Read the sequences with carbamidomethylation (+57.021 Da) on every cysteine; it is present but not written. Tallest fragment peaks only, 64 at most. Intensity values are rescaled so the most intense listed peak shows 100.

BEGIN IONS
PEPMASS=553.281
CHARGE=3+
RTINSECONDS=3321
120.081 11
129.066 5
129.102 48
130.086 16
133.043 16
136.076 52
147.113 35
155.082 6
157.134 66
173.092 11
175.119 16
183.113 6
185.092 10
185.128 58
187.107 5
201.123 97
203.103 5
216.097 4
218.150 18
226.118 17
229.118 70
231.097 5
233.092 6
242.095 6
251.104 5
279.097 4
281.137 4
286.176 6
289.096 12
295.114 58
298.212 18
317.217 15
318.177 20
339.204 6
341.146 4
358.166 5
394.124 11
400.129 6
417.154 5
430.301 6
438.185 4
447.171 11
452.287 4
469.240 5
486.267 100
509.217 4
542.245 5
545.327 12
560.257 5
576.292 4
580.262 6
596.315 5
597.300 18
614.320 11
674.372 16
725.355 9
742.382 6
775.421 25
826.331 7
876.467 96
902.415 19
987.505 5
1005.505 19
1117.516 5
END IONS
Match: ALLATASQCQQPAGNK
Confidence: 0.99
Monoisotopic mass: 1656.8254 Da
Share of listed intensity explained: 40%
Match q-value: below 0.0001
Protein match: Adenylyl cyclase-associated protein 1 (Cap1, P40124)
Position in protein: 84-99
Peak identities: 129.102 is y1-H2O, 130.086 is y1-NH3, 133.043 is immonium C(cam), 147.113 is y1, 157.134 is a2, 185.128 is b2, 226.118 is internal-PAG, 286.176 is internal-LAT, 298.212 is b3, 318.177 is y3, 417.154 is internal-QCQ, 452.287 is b5-H2O, 469.240 is y5-NH3, 486.267 is y5, 597.300 is y6-NH3, 614.320 is y6, 725.355 is y7-NH3, 742.382 is y7, 902.415 is y8
Probable second peptide in the scan: YDDMAACMK/2 at m/z 552.71, with 279.097 is b2, 394.124 is b3, 438.185 is y3, 509.217 is y4, 580.262 is y5, 826.331 is y7

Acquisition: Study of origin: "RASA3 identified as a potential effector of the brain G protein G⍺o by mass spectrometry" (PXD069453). Sample origin: Mus musculus. Sample details: material: whole brain lysate immunoprecipitate; treatment: control IgG IP; extract: gel plug in-gel tryptic digest. Protease used: trypsin. What were the spectra measured on? Q Exactive Plus.